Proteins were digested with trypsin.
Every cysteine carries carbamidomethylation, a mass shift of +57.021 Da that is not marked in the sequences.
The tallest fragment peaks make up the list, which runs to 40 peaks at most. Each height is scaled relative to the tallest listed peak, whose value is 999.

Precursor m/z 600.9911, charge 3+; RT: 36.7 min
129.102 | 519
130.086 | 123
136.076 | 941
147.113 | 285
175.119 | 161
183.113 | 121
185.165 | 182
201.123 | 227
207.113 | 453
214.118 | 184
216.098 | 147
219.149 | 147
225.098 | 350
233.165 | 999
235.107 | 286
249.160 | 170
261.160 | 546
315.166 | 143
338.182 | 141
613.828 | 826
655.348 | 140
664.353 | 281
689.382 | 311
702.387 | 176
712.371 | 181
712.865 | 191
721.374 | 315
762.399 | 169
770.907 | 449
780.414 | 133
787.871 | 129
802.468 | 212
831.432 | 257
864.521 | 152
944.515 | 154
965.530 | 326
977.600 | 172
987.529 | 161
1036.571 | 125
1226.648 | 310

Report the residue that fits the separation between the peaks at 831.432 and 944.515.
A gap of 113.083 fits leucine or isoleucine (L/I), residue mass 113.084.

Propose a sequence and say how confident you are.
LFVNTPNALEGNRVEK (99%)

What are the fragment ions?
y(1)-H2O+ 129.102
y(1)-NH3+ 130.086
y(1)+ 147.113
int VN 214.118
int NT 216.098
a(2)+ 233.165
b(2)+ 261.160
int VNT 315.166
y(11)++ 613.828
b(6)-NH3+ 655.348
y(12)++ 664.353
y(6)+ 702.387
y(13)-H2O++ 712.371
y(13)-NH3++ 712.865
y(13)++ 721.374
y(14)-NH3++ 762.399
y(14)++ 770.907
y(7)+ 831.432
y(8)+ 944.515
y(11)+ 1226.648